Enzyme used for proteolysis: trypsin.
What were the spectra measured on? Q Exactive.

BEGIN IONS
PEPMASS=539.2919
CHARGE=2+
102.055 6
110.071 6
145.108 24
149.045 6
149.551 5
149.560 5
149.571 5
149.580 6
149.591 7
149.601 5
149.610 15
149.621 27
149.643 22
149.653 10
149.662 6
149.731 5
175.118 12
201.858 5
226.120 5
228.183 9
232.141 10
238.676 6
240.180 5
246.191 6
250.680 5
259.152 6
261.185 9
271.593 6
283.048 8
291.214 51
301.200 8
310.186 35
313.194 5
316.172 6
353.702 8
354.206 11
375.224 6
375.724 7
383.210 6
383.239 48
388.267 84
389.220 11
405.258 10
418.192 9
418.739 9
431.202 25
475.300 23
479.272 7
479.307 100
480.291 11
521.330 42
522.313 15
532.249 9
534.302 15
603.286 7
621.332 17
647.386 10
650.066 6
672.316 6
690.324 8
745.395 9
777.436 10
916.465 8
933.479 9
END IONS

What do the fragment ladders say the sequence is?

Charge 2+ and m/z 539.2919 put the neutral mass of the precursor at 1076.569 Da.

y series, C-terminal end first, starting from the mass of water plus a proton (19.018):
y1 291.214: +272.196 = K(+144.10)
y2 388.267: +97.053 = P
y3 475.300: +87.033 = S
y5 647.386: +172.086 = possibly A + T (order not shown)
Interval from the last y ion to the full peptide (MH+): 430.19 = an unassigned stretch

b fragments, read from the N-terminus, starting with one proton (1.007):
b1 259.152: +258.145 = N with the terminal +144.10
b2 316.172: +57.020 = G
b3 431.202: +115.030 = D
b4 532.249: +101.047 = T
b5 603.286: +71.037 = A
b6 690.324: +87.038 = S
Beyond the last b ion, up to the whole peptide (MH+, less water): 369.24 = possibly K(+144.10) + P (order not shown)

Peptide: (+144.10)-NGDTASPK(+144.10) | calculated mass: 1076.571 Da.

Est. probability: 99%
Peak assignments: 145.11 intact tag, 259.15 b1, 291.21 y1, 316.17 b2, 388.27 y2, 431.20 b3, 475.30 y3, 532.25 b4, 603.29 b5, 647.39 y5, 672.32 b6-H2O, 690.32 b6, 745.40 y6-NH3